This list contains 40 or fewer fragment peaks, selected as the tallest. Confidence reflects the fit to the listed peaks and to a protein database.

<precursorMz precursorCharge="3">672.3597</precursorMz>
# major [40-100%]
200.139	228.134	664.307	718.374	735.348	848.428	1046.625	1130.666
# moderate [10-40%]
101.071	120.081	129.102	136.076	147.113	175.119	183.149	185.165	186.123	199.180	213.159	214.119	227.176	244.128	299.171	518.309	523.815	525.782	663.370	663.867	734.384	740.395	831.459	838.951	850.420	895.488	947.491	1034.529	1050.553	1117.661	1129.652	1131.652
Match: ILQDNGVLQSVIASC[Carbamidomethyl]LER
Reliability: 90%
Modifications: carbamidomethylation on C15
Molecular formula: C85H147N25O29S
Theoretical neutral mass: 2014.0517 Da
Precursor error: +2.7 ppm
Intensity explained: 31%
Bond coverage: 8 of 17
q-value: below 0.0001
Protein match: 3-deoxy-D-manno-octulosonate 8-phosphate phosphatase KdsC (DWX27_21055, A0A415NDG0)
Organism: Bacteroides intestinalis
Neutral mass: 2014.057 Da
Residues the ladder does not order: Q3-V7, L8-Q9, S14-E17
Peak annotations: y1+ = 175.12, y5+ = 664.31, y6+ = 735.35, y7+ = 848.43, y8+ = 947.49, y9+ = 1034.53, b2+ = 227.18, b7+ = 740.40, b10-H2O+ = 1050.55, a2+ = 199.18, immonium Q = 101.07

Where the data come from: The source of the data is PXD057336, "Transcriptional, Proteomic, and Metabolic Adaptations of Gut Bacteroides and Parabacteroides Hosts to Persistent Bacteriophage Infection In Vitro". For digestion, trypsin was used. Precursors were fragmented using HCD; instrument: Orbitrap Exploris 480.